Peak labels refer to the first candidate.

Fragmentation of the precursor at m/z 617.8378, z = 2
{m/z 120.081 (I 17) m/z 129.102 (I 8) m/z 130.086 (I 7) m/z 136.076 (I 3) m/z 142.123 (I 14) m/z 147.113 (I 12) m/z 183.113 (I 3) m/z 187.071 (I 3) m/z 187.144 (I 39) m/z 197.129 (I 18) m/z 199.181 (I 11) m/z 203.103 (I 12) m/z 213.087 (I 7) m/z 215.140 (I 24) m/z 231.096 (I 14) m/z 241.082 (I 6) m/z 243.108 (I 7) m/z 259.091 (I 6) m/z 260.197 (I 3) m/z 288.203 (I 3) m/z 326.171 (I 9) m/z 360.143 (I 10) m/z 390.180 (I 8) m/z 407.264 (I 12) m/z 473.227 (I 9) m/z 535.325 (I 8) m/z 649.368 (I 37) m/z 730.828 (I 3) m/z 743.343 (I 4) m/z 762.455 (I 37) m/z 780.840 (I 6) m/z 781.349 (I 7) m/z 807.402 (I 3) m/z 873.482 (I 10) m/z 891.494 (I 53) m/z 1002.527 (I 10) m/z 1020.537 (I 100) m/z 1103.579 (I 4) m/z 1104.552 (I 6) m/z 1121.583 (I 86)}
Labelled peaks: y8 = 1020.54, y9 = 1121.58, y7 = 891.49, a2 = 187.14, y5 = 649.37, y6 = 762.46, b2 = 215.14, b2-H2O = 197.13, F immonium = 120.08, int TE = 231.10, y1 = 147.11, y3 = 407.26, int TE-CO = 203.10, int TEE = 360.14, y8-H2O = 1002.53, y7-H2O = 873.48, b3-H2O = 326.17, b4 = 473.23, y4 = 535.33, y1-H2O = 129.10, int NQF = 390.18, y1-NH3 = 130.09, int NQ = 243.11, int TE-H2O = 213.09, int EE = 259.09, y9-NH3 = 1104.55, int EE-H2O = 241.08, y9-H2O = 1103.58, y2 = 260.20
Assignment: ITEEINQFLK
Confidence: firm, 99%
Modifications: none; Error: +0.4 ppm; Cleavages seen: 9 of 9; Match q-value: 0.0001; Source protein: 5-oxoprolinase (LOC113494140, A0A7E5VIG4)

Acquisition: The study's record names Spodoptera frugiperda and Trichoplusia ni. Sample details: strain: High Five; material: cells; extract: tryptic peptides, high pH reversed-phase prefractionated; method: MaxQuant Andromeda peak list, HCD FTMS. Enzyme: trypsin. Processing: isotope clusters collapsed and converted to charge 1; other peaks left as measured.